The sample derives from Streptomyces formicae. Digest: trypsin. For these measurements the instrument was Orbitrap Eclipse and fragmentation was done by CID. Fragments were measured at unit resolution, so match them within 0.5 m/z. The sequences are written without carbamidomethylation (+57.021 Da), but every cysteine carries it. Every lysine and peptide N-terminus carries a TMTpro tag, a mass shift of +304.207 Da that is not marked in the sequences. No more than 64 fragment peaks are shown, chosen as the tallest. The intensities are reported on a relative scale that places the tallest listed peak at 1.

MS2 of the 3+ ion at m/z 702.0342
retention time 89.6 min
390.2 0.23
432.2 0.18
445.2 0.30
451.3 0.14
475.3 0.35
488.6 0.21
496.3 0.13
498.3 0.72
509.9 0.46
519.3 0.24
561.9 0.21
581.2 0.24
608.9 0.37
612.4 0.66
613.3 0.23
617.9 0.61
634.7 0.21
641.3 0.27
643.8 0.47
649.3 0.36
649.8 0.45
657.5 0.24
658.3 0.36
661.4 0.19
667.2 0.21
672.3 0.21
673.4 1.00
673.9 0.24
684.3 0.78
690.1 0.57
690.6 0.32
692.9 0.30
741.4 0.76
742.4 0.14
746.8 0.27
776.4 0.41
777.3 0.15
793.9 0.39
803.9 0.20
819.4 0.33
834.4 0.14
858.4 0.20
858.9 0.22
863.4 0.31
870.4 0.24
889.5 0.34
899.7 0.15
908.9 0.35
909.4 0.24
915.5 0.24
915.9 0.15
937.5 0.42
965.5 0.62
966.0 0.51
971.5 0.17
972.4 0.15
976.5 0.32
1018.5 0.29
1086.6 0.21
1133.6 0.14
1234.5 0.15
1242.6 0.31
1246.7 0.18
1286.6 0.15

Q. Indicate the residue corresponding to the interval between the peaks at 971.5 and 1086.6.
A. It works out to 115.1, which fits aspartate (D) (residue mass 115.0).

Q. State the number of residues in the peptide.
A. 15 residues in total.

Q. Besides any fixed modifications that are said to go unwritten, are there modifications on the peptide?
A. None to report.

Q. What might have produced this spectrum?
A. {"AVWDLEDTEENPILR": "99%"}

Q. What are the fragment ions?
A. 673.4 b9-H2O 2+ | 741.4 y6 | 498.3 y4 | 612.4 y5 | 965.5 b14 2+ | 617.9 b8 2+ | 776.4 b4 | 475.3 b2 | 908.9 b13 2+ | 889.5 b5 | 1018.5 b6 | 746.8 b10 2+ | 870.4 y7 | 613.3 y5 isotope | 1086.6 y9 | 803.9 b11 2+ | 661.4 b3 | 971.5 y8 | 1234.5 b8 | 777.3 b4 isotope | 1133.6 b7 | 742.4 y6 isotope

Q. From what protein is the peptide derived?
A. Putative membrane protein (KY5_4948, A0A291QEM3), residues 124 to 138.

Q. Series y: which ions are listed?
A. y4, y5, y6, y7, y8 and y9.